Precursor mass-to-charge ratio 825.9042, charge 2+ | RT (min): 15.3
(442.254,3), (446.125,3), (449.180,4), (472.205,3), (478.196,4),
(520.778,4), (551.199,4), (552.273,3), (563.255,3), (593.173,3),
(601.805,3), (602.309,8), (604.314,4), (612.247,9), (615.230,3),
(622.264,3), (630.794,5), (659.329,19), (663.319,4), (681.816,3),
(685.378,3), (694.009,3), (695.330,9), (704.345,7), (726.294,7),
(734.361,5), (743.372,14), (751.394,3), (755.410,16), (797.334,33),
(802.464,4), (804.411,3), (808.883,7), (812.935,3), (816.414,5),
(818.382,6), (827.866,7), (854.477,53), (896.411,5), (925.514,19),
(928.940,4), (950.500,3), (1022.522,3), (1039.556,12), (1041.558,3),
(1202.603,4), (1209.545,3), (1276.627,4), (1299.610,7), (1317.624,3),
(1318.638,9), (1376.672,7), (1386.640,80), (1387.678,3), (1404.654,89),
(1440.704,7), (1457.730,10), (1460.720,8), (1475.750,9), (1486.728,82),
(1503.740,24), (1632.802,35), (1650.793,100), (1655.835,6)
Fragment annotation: 449.18 [y4] | 612.25 [y5] | 726.29 [y6] | 797.33 [y7] | 896.41 [y8] | 1209.55 [y12] | 755.41 [b8] | 854.48 [b9] | 925.51 [b10] | 1039.56 [b11] | 1202.60 [b12] | 601.81 [b12++] | 1317.62 [b13] | 659.33 [b13++] | 1404.65 [b14] | 1503.74 [b15] | 1022.52 [b11-NH3] | 1299.61 [b13-H2O] | 1386.64 [b14-H2O] | 1486.73 [b15-NH3] | 743.37 [b15-H2O++] | 1475.75 [a15] | 1650.79 [prec]
Candidate: (ac)-IKSAGGQAVANYDSVE
Confidence: 40%
Not ruled out: none
Neutral mass: 1649.794 Da

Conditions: Species of origin: Caenorhabditis elegans. The protease here was Glu-C.